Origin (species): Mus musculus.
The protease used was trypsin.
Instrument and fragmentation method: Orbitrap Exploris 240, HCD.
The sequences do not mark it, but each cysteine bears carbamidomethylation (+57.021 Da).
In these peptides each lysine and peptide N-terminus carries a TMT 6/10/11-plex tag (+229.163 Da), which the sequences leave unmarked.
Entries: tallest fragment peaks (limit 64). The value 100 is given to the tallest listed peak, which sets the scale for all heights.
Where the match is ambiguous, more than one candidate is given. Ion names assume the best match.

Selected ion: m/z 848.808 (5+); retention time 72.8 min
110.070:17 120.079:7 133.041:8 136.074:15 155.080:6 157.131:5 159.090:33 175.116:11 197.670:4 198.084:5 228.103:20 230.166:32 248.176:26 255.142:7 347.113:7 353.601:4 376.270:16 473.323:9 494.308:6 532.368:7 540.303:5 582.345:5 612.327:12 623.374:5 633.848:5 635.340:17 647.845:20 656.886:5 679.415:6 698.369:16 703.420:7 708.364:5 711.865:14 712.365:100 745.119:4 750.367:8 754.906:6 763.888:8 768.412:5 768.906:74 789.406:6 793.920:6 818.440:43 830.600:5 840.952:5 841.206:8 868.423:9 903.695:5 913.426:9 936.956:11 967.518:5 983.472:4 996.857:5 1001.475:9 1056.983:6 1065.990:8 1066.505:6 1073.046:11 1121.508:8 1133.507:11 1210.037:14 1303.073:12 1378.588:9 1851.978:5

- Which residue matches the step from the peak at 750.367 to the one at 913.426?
  With a residue mass of 163.063, tyrosine (Y) matches the gap of 163.059.

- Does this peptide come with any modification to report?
  None.

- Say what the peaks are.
  712.365: b9++
768.906: b10++
818.440: b11++
159.090: Imm-W
230.166: tag ion
647.845: b8++
635.340: y5+
110.070: Imm-H
136.074: Imm-Y
1210.037: y17++
612.327: b7++
1303.073: y18++
175.116: y1+
1133.507: y9+
936.956: y13++
1001.475: y14++
868.423: y12++
913.426: y7+
1378.588: y11+
1065.990: y15++
750.367: y6+
133.041: Imm-C(cam)
1121.508: y16-NH3++
255.142: y2-NH3+
347.113: int WC
1056.983: y15-H2O++
540.303: b5++

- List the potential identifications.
  EAEKYSGAELVWCQEEHKNMGYYDYISPR
How sure: 99%